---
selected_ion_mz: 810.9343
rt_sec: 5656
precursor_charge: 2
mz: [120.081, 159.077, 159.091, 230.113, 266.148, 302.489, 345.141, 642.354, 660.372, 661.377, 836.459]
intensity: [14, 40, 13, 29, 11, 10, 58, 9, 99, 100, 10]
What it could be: {"TGADVSIAFVPPAFTK": 0.90}
Modifications: none
Formula: C76H117N17O22
Theoretical neutral mass: 1619.8559 Da
Precursor error: -1.1 ppm
Share of listed intensity explained: 66%
Source protein: Succinate--CoA ligase [ADP-forming] subunit alpha (sucD, A0A2T7W1D0)
Protein positions: 73-88
Measured neutral mass: 1619.854 Da
Peak identities:
660.372	y6
159.077	b2
230.113	b3
345.141	b4
642.354	y6-18
266.148	internal PPA
120.081	Imm-F

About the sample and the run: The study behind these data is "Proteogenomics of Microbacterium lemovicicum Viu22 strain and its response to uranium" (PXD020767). Sample: Microbacterium sp. LEw-1055. Sample details: strain: Viu22. enzyme=trypsin. The instrument was Q Exactive HF.